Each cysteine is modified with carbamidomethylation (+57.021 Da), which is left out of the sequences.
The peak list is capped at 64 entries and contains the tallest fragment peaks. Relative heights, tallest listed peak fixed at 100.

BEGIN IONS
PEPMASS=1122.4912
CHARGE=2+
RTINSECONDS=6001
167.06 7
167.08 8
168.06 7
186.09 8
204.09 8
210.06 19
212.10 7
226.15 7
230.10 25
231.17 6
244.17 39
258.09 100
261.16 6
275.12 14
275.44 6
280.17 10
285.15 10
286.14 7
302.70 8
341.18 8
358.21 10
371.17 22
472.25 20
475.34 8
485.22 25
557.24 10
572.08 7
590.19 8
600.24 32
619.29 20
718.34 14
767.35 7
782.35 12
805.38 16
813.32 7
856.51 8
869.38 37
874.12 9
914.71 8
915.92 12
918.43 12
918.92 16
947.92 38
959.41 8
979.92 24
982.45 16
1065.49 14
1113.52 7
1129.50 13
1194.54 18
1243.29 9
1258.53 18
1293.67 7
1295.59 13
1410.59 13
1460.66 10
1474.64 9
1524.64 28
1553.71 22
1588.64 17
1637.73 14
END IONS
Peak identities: y(2)-H2O+ 226.15, y(2)+ 244.17, b(3)+ 286.14, y(3)-NH3+ 341.18, y(3)+ 358.21, int PCL 371.17, y(4)+ 472.25, int PCLN 485.22, int PCLND 600.24, y(5)+ 619.29, y(6)+ 782.35, y(7)-CH4SO+ 805.38, y(7)+ 869.38, y(16)-CH4SO++ 947.92, y(16)++ 979.92, y(8)+ 982.45, y(9)+ 1129.50, y(10)+ 1258.53, y(11)-CH4SO+ 1295.59, y(12)+ 1474.64, y(13)+ 1588.64
Leading candidate: ADVPCLNDTEM[Oxidation]LSYM[Oxidation]NNPK - 0.99
Modified residues: oxidation on M11 and oxidation on M15; Elemental formula: C92H146N24O35S3; Precursor error: +6.0 ppm; Intensity explained: 43%; Bonds covered: 12 of 18; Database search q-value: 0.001; From protein: Serine carboxypeptidase ctsa-1.1 (ctsa-1.1, P52717); Location: 322-340; Neutral mass: 2242.968 Da; Order taken from the database: A1-V3, P4-L6, D8-T9, P18-K19

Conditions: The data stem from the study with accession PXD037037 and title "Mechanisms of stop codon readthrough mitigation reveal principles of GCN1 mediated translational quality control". The study covers Caenorhabditis elegans and Homo sapiens. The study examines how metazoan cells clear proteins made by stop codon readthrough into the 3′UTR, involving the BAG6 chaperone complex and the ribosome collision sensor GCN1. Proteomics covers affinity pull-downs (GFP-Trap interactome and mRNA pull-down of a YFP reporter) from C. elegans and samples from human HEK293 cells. Protease: trypsin. Mass spectrometer Q Exactive HF, fragmentation HCD.